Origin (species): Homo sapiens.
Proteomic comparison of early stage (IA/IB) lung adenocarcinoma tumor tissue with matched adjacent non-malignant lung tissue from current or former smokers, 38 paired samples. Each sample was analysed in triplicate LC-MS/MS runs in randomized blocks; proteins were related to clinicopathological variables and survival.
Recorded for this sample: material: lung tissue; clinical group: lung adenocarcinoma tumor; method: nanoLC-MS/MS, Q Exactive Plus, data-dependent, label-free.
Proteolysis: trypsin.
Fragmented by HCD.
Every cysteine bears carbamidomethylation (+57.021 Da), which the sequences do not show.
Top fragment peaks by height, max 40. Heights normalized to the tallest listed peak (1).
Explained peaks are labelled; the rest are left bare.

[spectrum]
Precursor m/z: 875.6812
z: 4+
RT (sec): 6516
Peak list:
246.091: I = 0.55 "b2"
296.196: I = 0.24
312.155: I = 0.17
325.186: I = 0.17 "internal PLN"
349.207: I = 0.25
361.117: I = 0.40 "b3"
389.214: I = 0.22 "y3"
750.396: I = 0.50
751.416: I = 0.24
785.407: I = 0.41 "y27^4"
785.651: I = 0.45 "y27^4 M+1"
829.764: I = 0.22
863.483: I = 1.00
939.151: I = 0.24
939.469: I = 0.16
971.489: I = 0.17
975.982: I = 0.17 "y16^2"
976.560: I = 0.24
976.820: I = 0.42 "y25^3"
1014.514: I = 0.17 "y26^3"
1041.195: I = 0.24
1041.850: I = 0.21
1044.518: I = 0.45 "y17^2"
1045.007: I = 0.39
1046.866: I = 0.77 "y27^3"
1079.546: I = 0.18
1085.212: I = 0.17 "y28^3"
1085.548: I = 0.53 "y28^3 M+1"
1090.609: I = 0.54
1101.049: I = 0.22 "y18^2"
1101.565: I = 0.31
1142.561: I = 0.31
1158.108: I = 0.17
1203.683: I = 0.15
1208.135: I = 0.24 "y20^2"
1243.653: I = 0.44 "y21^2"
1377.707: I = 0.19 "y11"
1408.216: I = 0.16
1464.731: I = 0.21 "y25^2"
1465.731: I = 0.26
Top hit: NMDPLNDNVATLLHQSSDRFVAELWKDVDR as its M+1 isotope, likely, 80% or NMDPLNDN(deam)VATLLHQSSDRFVAELWKDVDR, unlikely, 5%
Protein match: Myosin-10 (MYH10, P35580)
Position in protein: 595-624
Taxon: Homo sapiens
Measured neutral mass: 3498.696 Da (M+1 peak)